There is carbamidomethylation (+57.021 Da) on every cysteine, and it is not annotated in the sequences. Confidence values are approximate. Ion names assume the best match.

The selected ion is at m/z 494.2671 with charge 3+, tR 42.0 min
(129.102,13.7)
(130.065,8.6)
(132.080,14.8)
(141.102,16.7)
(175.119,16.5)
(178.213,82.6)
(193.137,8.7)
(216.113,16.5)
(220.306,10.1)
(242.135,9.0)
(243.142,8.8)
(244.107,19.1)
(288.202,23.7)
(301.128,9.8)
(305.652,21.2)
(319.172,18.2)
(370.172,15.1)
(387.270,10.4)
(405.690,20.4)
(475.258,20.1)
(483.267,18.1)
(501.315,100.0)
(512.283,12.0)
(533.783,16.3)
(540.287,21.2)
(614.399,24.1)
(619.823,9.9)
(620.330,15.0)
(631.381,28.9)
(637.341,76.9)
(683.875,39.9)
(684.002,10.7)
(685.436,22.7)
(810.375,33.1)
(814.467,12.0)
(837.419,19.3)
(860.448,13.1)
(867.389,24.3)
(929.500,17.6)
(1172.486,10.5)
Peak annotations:
* 175.119 = y1
* 288.202 = y2
* 387.270 = y3
* 501.315 = y4
* 614.399 = y5
* 685.436 = y6
* 814.467 = y7
* 929.500 = y8
* 533.783 = y9(2+)
* 619.823 = y11(2+)
* 867.389 = b7
* 620.330 = y11(2+)+i
Suggested sequence: K[+114.0429]ATHDEAINVLR - confident, 99%
Modifications: a diglycine remnant of ubiquitin on K1
Calculated monoisotopic mass: 1479.7794 Da
Error: +0.1 ppm
Backbone bonds with an ion: 10 of 11
Taxon: Homo sapiens
Stretches of unproven order: A2-T3

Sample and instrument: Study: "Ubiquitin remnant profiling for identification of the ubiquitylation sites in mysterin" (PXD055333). The sample was obtained from Homo sapiens. Experimental condition: strain: HEK293T; material: cells; genotype: mysterin RING finger mutant (H4014N) overexpression; extract: K-ε-GG ubiquitin remnant peptide enrichment. Enzymatic digestion was performed using trypsin. How were the spectra acquired? On Orbitrap Fusion Lumos, using HCD.